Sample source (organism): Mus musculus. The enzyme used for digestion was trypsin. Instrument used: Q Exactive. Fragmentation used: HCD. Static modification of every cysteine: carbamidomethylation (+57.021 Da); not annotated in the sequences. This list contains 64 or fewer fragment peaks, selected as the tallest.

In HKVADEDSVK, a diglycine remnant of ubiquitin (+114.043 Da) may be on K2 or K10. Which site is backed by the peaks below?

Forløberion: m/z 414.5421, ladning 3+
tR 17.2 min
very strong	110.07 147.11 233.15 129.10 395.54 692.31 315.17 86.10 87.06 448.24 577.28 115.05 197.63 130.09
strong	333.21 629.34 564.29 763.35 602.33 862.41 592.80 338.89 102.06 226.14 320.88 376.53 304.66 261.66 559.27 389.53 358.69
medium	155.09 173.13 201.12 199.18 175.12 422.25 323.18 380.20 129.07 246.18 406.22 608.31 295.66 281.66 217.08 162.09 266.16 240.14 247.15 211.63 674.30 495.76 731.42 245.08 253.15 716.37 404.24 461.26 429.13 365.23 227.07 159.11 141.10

It is K2, and not K10, that fits y1 at 147.11, y4 at 448.24 and y6 at 692.31. The modification resides on K2; written in full, HK(gg)VADEDSVK.

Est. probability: 99%
Peak identities: 110.07 (imm H), 147.11 (y1), 129.10 (y1-H2O), 692.31 (y6), 448.24 (y4), 577.28 (y5), 130.09 (y1-NH3), 333.21 (y3), 763.35 (y7), 862.41 (y8), 102.06 (imm E), 559.27 (y5-H2O), 380.20 (b2), 246.18 (y2), 240.14 (b3++), 674.30 (y6-H2O), 461.26 (b3-H2O)